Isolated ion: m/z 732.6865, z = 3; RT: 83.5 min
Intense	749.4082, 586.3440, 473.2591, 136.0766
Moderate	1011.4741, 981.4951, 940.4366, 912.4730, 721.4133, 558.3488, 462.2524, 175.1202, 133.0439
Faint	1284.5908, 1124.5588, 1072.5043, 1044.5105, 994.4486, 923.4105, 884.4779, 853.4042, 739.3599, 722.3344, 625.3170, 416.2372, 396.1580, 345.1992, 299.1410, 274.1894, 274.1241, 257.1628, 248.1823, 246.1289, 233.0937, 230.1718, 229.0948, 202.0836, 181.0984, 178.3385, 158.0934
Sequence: [TMT6plex]-DAGIYYC[Carbamidomethyl]LASNNYGMVR 99%
Formula: C93[13C]4H147N24[15N]O29S2
Theoretical neutral mass: 2195.0343 Da
Precursor error: +1.6 ppm
Bond coverage: 15 of 16
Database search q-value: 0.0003
Assigned peaks: {"imm(C(cam))": 133.0439, "imm(Y)": 136.0766, "y1-NH3": 158.0934, "y1": 175.1202, "internal SN": 202.0836, "internal NN": 229.0948, "cleaved tag": 230.1718, "internal C[Carbamidomethyl]L-CO": 246.1289, "y2-NH3": 257.1628, "internal C[Carbamidomethyl]L": 274.1241, "y2": 274.1894, "b1": 345.1992, "b2": 416.2372, "y4": 462.2524, "b3": 473.2591, "a4": 558.3488, "b4": 586.3440, "y5": 625.3170, "a5": 721.4133, "y6-NH3": 722.3344, "y6": 739.3599, "b5": 749.4082, "y7": 853.4042, "a6": 884.4779, "b6": 912.4730, "y8-NH3": 923.4105, "y8": 940.4366, "y9-NH3": 994.4486, "y9": 1011.4741, "a7": 1044.5105, "b7": 1072.5043, "y10": 1124.5588, "y11": 1284.5908}

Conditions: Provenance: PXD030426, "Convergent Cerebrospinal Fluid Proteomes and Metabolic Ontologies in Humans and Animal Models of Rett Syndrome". Organisms in this study: Homo sapiens and Rattus norvegicus. Digestion: trypsin. The spectra come from Orbitrap Fusion Lumos, and fragmentation was by HCD.